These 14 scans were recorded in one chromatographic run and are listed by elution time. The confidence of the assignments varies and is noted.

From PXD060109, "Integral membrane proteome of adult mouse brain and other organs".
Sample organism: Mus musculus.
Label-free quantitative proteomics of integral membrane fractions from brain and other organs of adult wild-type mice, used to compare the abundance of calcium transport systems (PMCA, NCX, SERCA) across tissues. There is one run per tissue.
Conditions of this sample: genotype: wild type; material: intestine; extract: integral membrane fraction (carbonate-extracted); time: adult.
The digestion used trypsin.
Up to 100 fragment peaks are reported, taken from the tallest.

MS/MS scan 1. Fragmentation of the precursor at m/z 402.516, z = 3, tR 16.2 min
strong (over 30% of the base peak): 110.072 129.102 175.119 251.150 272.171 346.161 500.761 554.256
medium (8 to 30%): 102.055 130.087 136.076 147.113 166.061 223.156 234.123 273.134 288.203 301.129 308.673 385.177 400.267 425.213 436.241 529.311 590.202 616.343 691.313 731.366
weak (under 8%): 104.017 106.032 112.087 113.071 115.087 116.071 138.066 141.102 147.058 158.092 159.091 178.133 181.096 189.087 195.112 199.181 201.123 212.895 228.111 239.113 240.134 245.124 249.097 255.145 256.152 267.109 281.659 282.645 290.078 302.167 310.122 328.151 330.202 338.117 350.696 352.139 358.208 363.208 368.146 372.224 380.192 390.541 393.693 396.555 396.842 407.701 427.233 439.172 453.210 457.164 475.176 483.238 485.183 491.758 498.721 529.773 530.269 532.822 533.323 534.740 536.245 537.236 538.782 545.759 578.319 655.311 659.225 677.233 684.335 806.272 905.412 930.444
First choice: HYC[+71.0371]DSEKPR (prob. 90%)
Peak annotations:
m/z 175.119: y1
m/z 272.171: y2
m/z 400.267: y3
m/z 529.311: y4
m/z 616.343: y5
m/z 308.673: y5++
m/z 731.366: y6
m/z 905.412: y7
m/z 453.210: y7++
m/z 534.740: y8++
m/z 301.129: b2
m/z 475.176: b3
m/z 590.202: b4
m/z 677.233: b5
m/z 806.272: b6
m/z 158.092: y1-NH3
m/z 255.145: y2-NH3
m/z 256.152: y4-H2O++
m/z 457.164: b3-H2O
m/z 659.225: b5-H2O
m/z 273.134: a2
m/z 396.842: prec-NH3+++
m/z 102.055: imm. E
m/z 110.072: imm. H
m/z 112.087: imm. R-NH3
m/z 136.076: imm. Y

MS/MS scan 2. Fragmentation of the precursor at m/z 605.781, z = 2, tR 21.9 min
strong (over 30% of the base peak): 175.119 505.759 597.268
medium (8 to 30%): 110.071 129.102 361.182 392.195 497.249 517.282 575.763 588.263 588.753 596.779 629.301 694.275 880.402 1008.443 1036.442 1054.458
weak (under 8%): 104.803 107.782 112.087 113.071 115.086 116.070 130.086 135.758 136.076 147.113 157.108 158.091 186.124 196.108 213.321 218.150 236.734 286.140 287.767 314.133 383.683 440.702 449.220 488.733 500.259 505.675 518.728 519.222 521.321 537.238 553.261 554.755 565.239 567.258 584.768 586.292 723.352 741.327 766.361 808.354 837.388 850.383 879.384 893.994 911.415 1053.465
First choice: [+27.9949]-GDINHERGER (prob. 85%)
Peak annotations:
m/z 175.119: y1
m/z 361.182: y3
m/z 517.282: y4
m/z 392.195: y6++
m/z 449.220: y7++
m/z 505.759: y8++
m/z 314.133: b3
m/z 565.239: b5
m/z 694.275: b6
m/z 850.383: b7
m/z 1036.442: b9
m/z 518.728: b9++
m/z 157.108: y1-H2O
m/z 158.091: y1-NH3
m/z 500.259: y4-NH3
m/z 629.301: y5-NH3
m/z 766.361: y6-NH3
m/z 383.683: y6-NH3++
m/z 880.402: y7-NH3
m/z 440.702: y7-NH3++
m/z 497.249: y8-NH3++
m/z 554.755: y9-NH3++
m/z 286.140: a3
m/z 537.238: a5
m/z 1008.443: a9
m/z 596.779: prec-H2O++
m/z 597.268: prec-NH3++
m/z 110.071: imm. H
m/z 112.087: imm. R-NH3

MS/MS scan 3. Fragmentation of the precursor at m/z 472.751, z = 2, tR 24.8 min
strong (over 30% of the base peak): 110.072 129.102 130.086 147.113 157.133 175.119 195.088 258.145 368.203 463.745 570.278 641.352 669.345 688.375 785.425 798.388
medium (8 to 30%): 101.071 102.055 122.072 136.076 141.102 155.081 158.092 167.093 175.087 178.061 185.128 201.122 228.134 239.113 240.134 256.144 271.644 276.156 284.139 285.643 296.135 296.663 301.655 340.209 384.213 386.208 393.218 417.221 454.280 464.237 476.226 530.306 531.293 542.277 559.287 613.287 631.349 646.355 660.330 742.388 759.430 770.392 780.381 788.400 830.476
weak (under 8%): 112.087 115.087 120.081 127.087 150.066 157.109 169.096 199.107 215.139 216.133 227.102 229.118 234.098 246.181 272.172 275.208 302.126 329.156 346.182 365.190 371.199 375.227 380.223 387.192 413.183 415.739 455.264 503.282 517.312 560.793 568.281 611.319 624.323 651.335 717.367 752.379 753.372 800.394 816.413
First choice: RPGGW[+15.9949]VEK (prob. 70%); alternatively RP[+15.9949]GGWVEK (prob. 20%)
Peak annotations (first sequence):
m/z 147.113: y1
m/z 276.156: y2
m/z 375.227: y3
m/z 788.400: y7
m/z 368.203: b4
m/z 570.278: b5
m/z 285.643: b5++
m/z 669.345: b6
m/z 798.388: b7
m/z 129.102: y1-H2O
m/z 130.086: y1-NH3
m/z 258.145: y2-H2O
m/z 559.287: y4-H2O
m/z 770.392: y7-H2O
m/z 651.335: b6-H2O
m/z 780.381: b7-H2O
m/z 340.209: a4
m/z 641.352: a6
m/z 463.745: prec-H2O++
m/z 464.237: prec-NH3++
m/z 102.055: imm. E
m/z 112.087: imm. R-NH3

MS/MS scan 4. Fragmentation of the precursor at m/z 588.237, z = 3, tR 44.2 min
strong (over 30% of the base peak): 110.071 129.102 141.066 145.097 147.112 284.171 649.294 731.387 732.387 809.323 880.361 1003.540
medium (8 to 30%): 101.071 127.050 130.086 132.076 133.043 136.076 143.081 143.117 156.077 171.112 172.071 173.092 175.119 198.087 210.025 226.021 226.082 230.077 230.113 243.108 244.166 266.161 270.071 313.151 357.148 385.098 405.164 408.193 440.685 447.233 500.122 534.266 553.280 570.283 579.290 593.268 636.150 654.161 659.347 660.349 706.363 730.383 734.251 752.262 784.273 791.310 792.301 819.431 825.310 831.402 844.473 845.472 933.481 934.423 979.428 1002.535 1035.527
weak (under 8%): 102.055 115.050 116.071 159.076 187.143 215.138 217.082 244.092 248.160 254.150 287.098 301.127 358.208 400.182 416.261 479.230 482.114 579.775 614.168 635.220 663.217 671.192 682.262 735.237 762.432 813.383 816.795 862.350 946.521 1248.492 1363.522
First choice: IGNDDN[-17.0265]GDVAC[+57.0215]DSYHK (prob. 70%)
Peak annotations:
m/z 147.112: y1
m/z 284.171: y2
m/z 447.233: y3
m/z 534.266: y4
m/z 649.294: y5
m/z 809.323: y6
m/z 405.164: y6++
m/z 880.361: y7
m/z 440.685: y7++
m/z 979.428: y8
m/z 1248.492: y11
m/z 1363.522: y12
m/z 682.262: y12++
m/z 825.310: y15++
m/z 171.112: b2
m/z 400.182: b4
m/z 784.273: b8
m/z 129.102: y1-H2O
m/z 130.086: y1-NH3
m/z 266.161: y2-H2O
m/z 791.310: y6-H2O
m/z 792.301: y6-NH3
m/z 862.350: y7-H2O
m/z 816.795: y15-NH3++
m/z 143.117: a2
m/z 270.071: int. DN[-17.0265]G
m/z 287.098: int. GND
m/z 385.098: int. DDN[-17.0265]G
m/z 110.071: imm. H
m/z 133.043: imm. C(cam)
m/z 136.076: imm. Y

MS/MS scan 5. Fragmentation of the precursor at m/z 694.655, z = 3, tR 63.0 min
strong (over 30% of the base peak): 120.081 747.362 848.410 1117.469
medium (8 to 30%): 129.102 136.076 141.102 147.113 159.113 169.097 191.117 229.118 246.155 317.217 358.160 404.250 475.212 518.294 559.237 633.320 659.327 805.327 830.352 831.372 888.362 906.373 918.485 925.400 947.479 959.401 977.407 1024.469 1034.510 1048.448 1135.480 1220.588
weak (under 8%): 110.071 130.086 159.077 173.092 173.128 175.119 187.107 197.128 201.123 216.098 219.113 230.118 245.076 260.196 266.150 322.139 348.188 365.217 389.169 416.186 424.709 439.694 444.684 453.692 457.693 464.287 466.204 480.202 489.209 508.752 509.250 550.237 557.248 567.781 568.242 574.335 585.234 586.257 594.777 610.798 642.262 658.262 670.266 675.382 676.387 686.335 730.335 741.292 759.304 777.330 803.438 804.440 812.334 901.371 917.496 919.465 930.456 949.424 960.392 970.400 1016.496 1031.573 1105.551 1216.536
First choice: FADNHGYTAASVTNDNSGLK (prob. 99%)
Peak annotations:
m/z 147.113: y1
m/z 260.196: y2
m/z 317.217: y3
m/z 159.113: y3++
m/z 404.250: y4
m/z 518.294: y5
m/z 633.320: y6
m/z 747.362: y7
m/z 848.410: y8
m/z 424.709: y8++
m/z 947.479: y9
m/z 1034.510: y10
m/z 1105.551: y11
m/z 219.113: b2
m/z 642.262: b6
m/z 805.327: b7
m/z 906.373: b8
m/z 453.692: b8++
m/z 977.407: b9
m/z 489.209: b9++
m/z 1048.448: b10
m/z 1135.480: b11
m/z 568.242: b11++
m/z 129.102: y1-H2O
m/z 130.086: y1-NH3
m/z 730.335: y7-NH3
m/z 930.456: y9-NH3
m/z 1016.496: y10-H2O
m/z 508.752: y10-H2O++
m/z 509.250: y10-NH3++
m/z 888.362: b8-H2O
m/z 444.684: b8-H2O++
m/z 959.401: b9-H2O
m/z 960.392: b9-NH3
m/z 480.202: b9-H2O++
m/z 1117.469: b11-H2O
m/z 559.237: b11-H2O++
m/z 1216.536: b12-H2O
m/z 191.117: a2
m/z 777.330: a7
m/z 159.077: int. AS
m/z 169.097: int. SV-H2O
m/z 173.092: int. TA
m/z 173.128: int. VT-CO
m/z 187.107: int. SV
m/z 201.123: int. VT
m/z 216.098: int. TN
m/z 322.139: int. GYT
m/z 110.071: imm. H
m/z 120.081: imm. F
m/z 136.076: imm. Y

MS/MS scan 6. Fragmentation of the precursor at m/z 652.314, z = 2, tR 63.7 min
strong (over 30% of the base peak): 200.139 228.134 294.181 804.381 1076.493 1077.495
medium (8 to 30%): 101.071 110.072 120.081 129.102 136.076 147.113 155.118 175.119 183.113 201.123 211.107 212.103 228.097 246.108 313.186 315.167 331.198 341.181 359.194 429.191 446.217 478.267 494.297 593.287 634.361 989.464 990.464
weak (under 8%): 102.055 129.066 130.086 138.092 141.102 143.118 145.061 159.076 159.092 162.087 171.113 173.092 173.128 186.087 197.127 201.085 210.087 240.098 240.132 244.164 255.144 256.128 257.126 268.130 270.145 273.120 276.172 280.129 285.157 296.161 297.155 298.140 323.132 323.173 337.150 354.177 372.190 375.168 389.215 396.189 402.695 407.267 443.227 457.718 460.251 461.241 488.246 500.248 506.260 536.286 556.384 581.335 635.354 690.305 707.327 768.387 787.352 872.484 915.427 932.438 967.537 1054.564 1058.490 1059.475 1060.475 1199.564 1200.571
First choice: NLSGQPNFPC[+71.0371]R (prob. 75%)
Peak annotations:
m/z 175.119: y1
m/z 446.217: y3
m/z 593.287: y4
m/z 707.327: y5
m/z 804.381: y6
m/z 402.695: y6++
m/z 932.438: y7
m/z 989.464: y8
m/z 1076.493: y9
m/z 228.134: b2
m/z 315.167: b3
m/z 372.190: b4
m/z 500.248: b5
m/z 429.191: y3-NH3
m/z 690.305: y5-NH3
m/z 787.352: y6-NH3
m/z 1058.490: y9-H2O
m/z 1059.475: y9-NH3
m/z 211.107: b2-NH3
m/z 297.155: b3-H2O
m/z 298.140: b3-NH3
m/z 354.177: b4-H2O
m/z 200.139: a2
m/z 145.061: int. SG
m/z 173.128: int. LS-CO
m/z 183.113: int. LS-H2O
m/z 186.087: int. GQ
m/z 201.123: int. LS
m/z 212.103: int. PN
m/z 273.120: int. SGQ
m/z 101.071: imm. Q
m/z 120.081: imm. F
m/z 1060.475: y9-NH3 13C

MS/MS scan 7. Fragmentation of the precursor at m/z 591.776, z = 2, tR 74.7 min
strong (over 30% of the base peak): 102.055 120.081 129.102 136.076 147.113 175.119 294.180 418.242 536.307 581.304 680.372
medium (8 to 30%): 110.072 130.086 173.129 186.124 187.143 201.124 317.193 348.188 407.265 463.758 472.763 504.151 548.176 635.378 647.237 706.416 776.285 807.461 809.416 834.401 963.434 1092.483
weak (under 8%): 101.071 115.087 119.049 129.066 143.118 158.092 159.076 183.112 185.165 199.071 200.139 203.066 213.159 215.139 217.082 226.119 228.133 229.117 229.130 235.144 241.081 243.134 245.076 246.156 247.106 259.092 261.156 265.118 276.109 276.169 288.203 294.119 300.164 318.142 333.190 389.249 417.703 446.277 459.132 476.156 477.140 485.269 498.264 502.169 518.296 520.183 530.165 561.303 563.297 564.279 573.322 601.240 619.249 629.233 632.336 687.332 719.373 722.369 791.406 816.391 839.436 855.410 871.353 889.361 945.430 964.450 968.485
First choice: SC[+47.9847]HTAVELFK (prob. 90%)
Peak annotations:
m/z 147.113: y1
m/z 294.180: y2
m/z 407.265: y3
m/z 536.307: y4
m/z 635.378: y5
m/z 706.416: y6
m/z 807.461: y7
m/z 472.763: y8++
m/z 477.140: b4
m/z 548.176: b5
m/z 647.237: b6
m/z 776.285: b7
m/z 889.361: b8
m/z 129.102: y1-H2O
m/z 130.086: y1-NH3
m/z 276.169: y2-H2O
m/z 518.296: y4-H2O
m/z 463.758: y8-H2O++
m/z 459.132: b4-H2O
m/z 530.165: b5-H2O
m/z 629.233: b6-H2O
m/z 871.353: b8-H2O
m/z 520.183: a5
m/z 619.249: a6
m/z 102.055: imm. E
m/z 110.072: imm. H
m/z 120.081: imm. F

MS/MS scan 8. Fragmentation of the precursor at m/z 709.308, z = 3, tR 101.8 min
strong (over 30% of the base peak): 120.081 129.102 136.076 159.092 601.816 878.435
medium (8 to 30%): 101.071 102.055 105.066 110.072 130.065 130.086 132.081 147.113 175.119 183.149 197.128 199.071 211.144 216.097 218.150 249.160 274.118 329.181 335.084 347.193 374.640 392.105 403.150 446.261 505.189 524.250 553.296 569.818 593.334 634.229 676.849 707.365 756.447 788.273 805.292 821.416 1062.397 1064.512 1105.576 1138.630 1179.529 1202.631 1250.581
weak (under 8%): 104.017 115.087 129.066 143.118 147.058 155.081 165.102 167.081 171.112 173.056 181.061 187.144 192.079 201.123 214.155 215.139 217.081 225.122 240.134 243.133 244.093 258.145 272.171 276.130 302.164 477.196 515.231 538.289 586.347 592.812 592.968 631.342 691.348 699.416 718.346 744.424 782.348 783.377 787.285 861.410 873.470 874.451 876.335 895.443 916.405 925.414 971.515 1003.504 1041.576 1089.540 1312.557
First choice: C[+71.0371]C[+57.0215]GLENGAADWGNNFVEAK (prob. 90%)
Peak annotations:
m/z 147.113: y1
m/z 218.150: y2
m/z 347.193: y3
m/z 446.261: y4
m/z 593.334: y5
m/z 707.365: y6
m/z 821.416: y7
m/z 878.435: y8
m/z 1064.512: y9
m/z 1179.529: y10
m/z 1250.581: y11
m/z 335.084: b2
m/z 392.105: b3
m/z 505.189: b4
m/z 634.229: b5
m/z 805.292: b7
m/z 876.335: b8
m/z 1062.397: b10
m/z 129.102: y1-H2O
m/z 130.086: y1-NH3
m/z 201.123: y2-NH3
m/z 329.181: y3-H2O
m/z 861.410: y8-NH3
m/z 524.250: y9-NH3++
m/z 787.285: b7-H2O
m/z 788.273: b7-NH3
m/z 147.058: a1
m/z 477.196: a4
m/z 101.071: int. GA-CO
m/z 129.066: int. GA
m/z 143.118: int. GL-CO
m/z 171.112: int. GL
m/z 215.139: int. LE-CO
m/z 216.097: int. EN-CO
m/z 225.122: int. LE-H2O
m/z 243.133: int. LE
m/z 244.093: int. EN
m/z 102.055: imm. E
m/z 120.081: imm. F
m/z 159.092: imm. W

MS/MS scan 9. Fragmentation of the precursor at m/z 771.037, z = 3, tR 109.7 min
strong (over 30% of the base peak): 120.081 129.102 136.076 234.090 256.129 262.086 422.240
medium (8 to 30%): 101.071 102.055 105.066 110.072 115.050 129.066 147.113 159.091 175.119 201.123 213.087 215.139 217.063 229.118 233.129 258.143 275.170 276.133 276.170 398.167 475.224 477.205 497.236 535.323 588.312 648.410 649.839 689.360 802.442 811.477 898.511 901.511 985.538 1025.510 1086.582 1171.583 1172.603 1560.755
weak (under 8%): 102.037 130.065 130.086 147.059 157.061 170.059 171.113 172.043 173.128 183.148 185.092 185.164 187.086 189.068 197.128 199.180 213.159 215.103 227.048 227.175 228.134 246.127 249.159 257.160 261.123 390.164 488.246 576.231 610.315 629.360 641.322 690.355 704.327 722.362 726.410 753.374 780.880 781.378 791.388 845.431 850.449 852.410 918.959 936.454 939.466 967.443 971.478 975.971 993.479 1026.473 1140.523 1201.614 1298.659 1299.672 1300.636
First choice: SC[+71.0371]VDFKPYEGESSYIIFQK (prob. 75%)
Peak annotations:
m/z 147.113: y1
m/z 275.170: y2
m/z 422.240: y3
m/z 535.323: y4
m/z 648.410: y5
m/z 811.477: y6
m/z 898.511: y7
m/z 985.538: y8
m/z 1171.583: y10
m/z 1300.636: y11
m/z 1560.755: y13
m/z 780.880: y13++
m/z 975.971: y16++
m/z 1025.510: y17++
m/z 262.086: b2
m/z 1140.523: b9
m/z 129.102: y1-H2O
m/z 130.086: y1-NH3
m/z 257.160: y2-H2O
m/z 258.143: y2-NH3
m/z 497.236: b8-H2O++
m/z 234.090: a2
m/z 390.164: int. PYE
m/z 488.246: int. DFKP
m/z 576.231: int. PYEGE
m/z 101.071: imm. Q
m/z 102.055: imm. E
m/z 120.081: imm. F
m/z 136.076: imm. Y
m/z 781.378: y13++ 13C

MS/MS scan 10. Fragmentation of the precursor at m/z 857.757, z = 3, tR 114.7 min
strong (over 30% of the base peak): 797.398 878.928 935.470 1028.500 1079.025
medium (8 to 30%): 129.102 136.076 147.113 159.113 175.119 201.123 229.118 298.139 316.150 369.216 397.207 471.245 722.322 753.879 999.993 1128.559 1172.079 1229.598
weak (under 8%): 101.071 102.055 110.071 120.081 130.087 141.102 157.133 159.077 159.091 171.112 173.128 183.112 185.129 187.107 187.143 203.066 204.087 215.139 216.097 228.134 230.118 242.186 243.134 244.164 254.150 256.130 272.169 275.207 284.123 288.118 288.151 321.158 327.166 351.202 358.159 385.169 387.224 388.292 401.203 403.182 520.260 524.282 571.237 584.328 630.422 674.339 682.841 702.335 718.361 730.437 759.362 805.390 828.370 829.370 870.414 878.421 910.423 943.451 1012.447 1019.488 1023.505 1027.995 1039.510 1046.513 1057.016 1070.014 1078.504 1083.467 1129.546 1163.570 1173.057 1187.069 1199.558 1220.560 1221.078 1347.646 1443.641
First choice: no reliable match

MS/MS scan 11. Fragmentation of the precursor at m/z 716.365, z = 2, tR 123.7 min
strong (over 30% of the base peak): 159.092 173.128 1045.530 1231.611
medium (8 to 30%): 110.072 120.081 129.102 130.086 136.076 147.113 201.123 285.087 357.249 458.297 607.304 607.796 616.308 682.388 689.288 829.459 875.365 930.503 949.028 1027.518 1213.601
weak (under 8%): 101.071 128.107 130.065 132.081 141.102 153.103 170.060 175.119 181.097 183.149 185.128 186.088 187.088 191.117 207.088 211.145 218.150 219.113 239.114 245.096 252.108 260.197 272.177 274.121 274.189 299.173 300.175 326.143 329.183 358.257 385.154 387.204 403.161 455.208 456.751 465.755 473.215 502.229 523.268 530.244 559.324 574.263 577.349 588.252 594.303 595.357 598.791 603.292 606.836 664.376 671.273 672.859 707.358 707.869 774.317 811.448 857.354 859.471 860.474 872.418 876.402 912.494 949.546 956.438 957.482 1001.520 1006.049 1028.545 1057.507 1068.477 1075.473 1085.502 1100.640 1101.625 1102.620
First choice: SIWDTFSHTPLK (prob. 99%)
Peak annotations:
m/z 147.113: y1
m/z 260.197: y2
m/z 357.249: y3
m/z 458.297: y4
m/z 595.357: y5
m/z 682.388: y6
m/z 829.459: y7
m/z 930.503: y8
m/z 465.755: y8++
m/z 1045.530: y9
m/z 523.268: y9++
m/z 1231.611: y10
m/z 616.308: y10++
m/z 201.123: b2
m/z 387.204: b3
m/z 502.229: b4
m/z 129.102: y1-H2O
m/z 130.086: y1-NH3
m/z 577.349: y5-H2O
m/z 664.376: y6-H2O
m/z 811.448: y7-H2O
m/z 912.494: y8-H2O
m/z 456.751: y8-H2O++
m/z 1027.518: y9-H2O
m/z 1213.601: y10-H2O
m/z 607.304: y10-H2O++
m/z 607.796: y10-NH3++
m/z 173.128: a2
m/z 707.358: prec-H2O++
m/z 183.149: int. PL-CO
m/z 211.145: int. PL
m/z 239.114: int. HT
m/z 326.143: int. SHT
m/z 403.161: int. WDT
m/z 473.215: int. TFSH
m/z 110.072: imm. H
m/z 120.081: imm. F
m/z 159.092: imm. W

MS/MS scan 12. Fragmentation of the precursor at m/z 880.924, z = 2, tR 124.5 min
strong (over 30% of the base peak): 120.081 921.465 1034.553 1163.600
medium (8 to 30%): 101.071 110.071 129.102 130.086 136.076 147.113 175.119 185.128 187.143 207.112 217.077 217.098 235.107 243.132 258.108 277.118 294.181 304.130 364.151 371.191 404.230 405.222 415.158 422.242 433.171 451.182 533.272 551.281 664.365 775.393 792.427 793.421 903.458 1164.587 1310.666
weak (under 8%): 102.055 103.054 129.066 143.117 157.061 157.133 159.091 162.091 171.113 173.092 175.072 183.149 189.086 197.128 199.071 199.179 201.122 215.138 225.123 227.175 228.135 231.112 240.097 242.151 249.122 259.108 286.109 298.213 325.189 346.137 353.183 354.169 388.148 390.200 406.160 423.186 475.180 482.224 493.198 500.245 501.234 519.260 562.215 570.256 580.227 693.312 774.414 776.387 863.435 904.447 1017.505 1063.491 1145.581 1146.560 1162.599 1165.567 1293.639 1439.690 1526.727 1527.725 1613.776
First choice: FSSEFELQ[+0.9840]QLEQFK (prob. 95%)
Peak annotations:
m/z 147.113: y1
m/z 294.181: y2
m/z 422.242: y3
m/z 551.281: y4
m/z 664.365: y5
m/z 792.427: y6
m/z 921.465: y7
m/z 1034.553: y8
m/z 1163.600: y9
m/z 1310.666: y10
m/z 1439.690: y11
m/z 1526.727: y12
m/z 1613.776: y13
m/z 235.107: b2
m/z 451.182: b4
m/z 129.102: y1-H2O
m/z 130.086: y1-NH3
m/z 404.230: y3-H2O
m/z 533.272: y4-H2O
m/z 774.414: y6-H2O
m/z 775.393: y6-NH3
m/z 903.458: y7-H2O
m/z 904.447: y7-NH3
m/z 1017.505: y8-NH3
m/z 1145.581: y9-H2O
m/z 1146.560: y9-NH3
m/z 1293.639: y10-NH3
m/z 217.098: b2-H2O
m/z 304.130: b3-H2O
m/z 433.171: b4-H2O
m/z 207.112: a2
m/z 423.186: a4
m/z 157.061: int. SS-H2O
m/z 175.072: int. SS
m/z 215.138: int. EL-CO
m/z 225.123: int. EL-H2O
m/z 242.151: int. QL
m/z 243.132: int. EL
m/z 249.122: int. EF-CO
m/z 258.108: int. Q[+0.9840]Q
m/z 259.108: int. EF-H2O
m/z 277.118: int. EF
m/z 346.137: int. SEF-H2O
m/z 364.151: int. SEF
m/z 371.191: int. LQ[+0.9840]Q
m/z 388.148: int. EFE-H2O
m/z 390.200: int. FEL
m/z 406.160: int. EFE
m/z 101.071: imm. Q
m/z 102.055: imm. E
m/z 120.081: imm. F
m/z 1527.725: y12 13C

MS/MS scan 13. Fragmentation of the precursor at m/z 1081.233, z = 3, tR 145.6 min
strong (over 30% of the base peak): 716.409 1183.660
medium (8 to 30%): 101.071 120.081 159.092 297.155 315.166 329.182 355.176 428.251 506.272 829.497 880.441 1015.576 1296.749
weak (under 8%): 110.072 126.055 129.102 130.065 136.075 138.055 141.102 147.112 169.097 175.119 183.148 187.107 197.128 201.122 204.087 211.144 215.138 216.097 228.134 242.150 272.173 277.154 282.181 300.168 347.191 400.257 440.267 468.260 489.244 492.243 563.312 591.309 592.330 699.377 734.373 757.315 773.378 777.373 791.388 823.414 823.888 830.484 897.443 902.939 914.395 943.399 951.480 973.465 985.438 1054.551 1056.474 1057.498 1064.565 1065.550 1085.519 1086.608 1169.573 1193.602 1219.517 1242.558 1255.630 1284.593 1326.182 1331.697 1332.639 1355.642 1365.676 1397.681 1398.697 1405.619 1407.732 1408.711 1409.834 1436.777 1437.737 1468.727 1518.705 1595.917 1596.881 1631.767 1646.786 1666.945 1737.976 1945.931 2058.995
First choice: no reliable match

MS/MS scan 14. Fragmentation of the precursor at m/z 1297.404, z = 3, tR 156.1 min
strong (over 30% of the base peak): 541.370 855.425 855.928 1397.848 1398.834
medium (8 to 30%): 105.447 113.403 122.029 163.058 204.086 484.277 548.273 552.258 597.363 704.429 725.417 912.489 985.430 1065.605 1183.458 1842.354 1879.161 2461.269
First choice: IGAIEIQPDQMQTVNAILIVIMVPIVDAVVYPLIAK at M+2 (prob. 55%)
Peak annotations:
m/z 541.370: y5
m/z 704.429: y6
m/z 1397.848: y13
m/z 484.277: b5
m/z 597.363: b6
m/z 725.417: b7